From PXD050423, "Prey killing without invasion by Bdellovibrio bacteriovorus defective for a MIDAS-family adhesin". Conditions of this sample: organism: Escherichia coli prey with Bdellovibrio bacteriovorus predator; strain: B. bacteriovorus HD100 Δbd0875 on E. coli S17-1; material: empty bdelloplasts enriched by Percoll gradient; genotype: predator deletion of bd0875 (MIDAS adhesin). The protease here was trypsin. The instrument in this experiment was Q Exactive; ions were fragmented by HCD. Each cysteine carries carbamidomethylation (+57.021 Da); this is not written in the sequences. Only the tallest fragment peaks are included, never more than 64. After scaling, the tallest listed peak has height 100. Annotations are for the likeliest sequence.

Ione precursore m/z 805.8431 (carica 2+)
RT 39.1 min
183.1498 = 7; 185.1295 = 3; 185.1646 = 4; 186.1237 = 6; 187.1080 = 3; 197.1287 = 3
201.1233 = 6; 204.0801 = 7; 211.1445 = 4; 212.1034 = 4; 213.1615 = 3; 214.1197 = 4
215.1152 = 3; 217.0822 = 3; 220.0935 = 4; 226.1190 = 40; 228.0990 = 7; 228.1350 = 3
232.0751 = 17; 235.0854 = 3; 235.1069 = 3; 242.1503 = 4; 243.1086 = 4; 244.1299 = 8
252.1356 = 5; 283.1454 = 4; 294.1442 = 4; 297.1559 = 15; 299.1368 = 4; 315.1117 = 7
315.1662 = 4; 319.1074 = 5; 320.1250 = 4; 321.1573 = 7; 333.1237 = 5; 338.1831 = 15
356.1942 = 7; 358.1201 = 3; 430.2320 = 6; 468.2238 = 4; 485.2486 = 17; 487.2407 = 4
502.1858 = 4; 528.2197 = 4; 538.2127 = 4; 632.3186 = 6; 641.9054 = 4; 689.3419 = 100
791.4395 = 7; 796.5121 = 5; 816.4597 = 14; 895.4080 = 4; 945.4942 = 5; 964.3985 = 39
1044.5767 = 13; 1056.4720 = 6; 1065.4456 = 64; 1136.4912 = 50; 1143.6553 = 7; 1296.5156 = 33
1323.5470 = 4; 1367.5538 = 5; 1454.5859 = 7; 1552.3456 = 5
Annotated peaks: 338.18 -> y2, 485.25 -> y3, 632.32 -> y4, 689.34 -> y5, 964.40 -> y7, 1065.45 -> y8, 1136.49 -> y9, 1296.52 -> y10, 1367.55 -> y11, 1454.59 -> y12, 244.13 -> b3, 315.17 -> b4, 321.16 -> y2-17, 468.22 -> y3-17, 226.12 -> b3-18, 297.16 -> b4-18, 528.22 -> b6-18, 187.11 -> int VS, 204.08 -> int AC-28, 232.08 -> int AC, 315.11 -> int CAT-18, 319.11 -> int SAC, 320.13 -> int DGF, 333.12 -> int CAT
First choice: GVSACATCDGFFYR
Assignment confidence: 99%
Not ruled out: none close
Formula: C69H99N19O22S2; Precursor mass error: +3.9 ppm; Matched intensity: 70%; Measured neutral mass: 1609.672 Da; Order taken from the database: G1-V2, C8-D9, Y13-R14